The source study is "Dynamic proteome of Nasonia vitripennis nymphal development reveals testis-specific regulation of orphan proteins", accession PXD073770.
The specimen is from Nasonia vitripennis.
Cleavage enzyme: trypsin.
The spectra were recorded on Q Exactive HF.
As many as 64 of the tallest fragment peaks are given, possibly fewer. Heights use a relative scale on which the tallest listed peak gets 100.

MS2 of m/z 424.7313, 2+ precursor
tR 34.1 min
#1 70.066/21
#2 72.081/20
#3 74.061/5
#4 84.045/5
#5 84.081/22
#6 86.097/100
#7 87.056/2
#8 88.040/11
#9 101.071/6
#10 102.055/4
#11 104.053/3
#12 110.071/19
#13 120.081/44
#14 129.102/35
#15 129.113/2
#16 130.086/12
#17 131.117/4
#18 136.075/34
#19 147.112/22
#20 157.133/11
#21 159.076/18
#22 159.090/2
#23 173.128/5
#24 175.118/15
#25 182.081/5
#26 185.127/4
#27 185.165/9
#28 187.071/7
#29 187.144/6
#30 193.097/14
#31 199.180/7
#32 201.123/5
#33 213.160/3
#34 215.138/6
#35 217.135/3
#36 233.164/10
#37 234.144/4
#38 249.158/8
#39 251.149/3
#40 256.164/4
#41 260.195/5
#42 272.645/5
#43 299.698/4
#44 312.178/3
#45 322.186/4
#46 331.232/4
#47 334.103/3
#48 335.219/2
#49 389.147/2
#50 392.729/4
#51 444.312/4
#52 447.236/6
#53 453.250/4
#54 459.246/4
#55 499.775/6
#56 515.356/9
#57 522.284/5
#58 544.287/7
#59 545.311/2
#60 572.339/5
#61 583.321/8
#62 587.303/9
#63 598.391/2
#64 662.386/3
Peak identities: 86.097 is L/I immonium; 129.102 is y(1)-H2O; 147.112 is y(1); 84.081 is K-NH3 immonium; 159.076 is a(2); 130.086 is y(1)-NH3; 88.040 is a(1); 515.356 is y(5); 187.071 is b(2); 260.195 is y(2); 444.312 is y(4); 331.232 is y(3); 392.729 is precursor-CH4SO++; 256.164 is int(ALA); 104.053 is M immonium; 334.103 is b(3); 662.386 is y(6); 598.391 is y(6)-CH4SO
Peptide call: DAM[Oxidation]ALAIK (confidence 0.99)
Modified residues: oxidation on M3
Molecular formula: C36H65N9O12S
Calculated mass: 847.4473 Da
Error: +0.8 ppm
Explained intensity: 43%
Backbone bonds with an ion: 6 of 7
Source protein: Proteasome subunit alpha type (A0A7M7QWT6)
Position in protein: 188-195
Taxon: Nasonia vitripennis
Observed mass: 847.448 Da
Order not shown by the fragments: D1-A2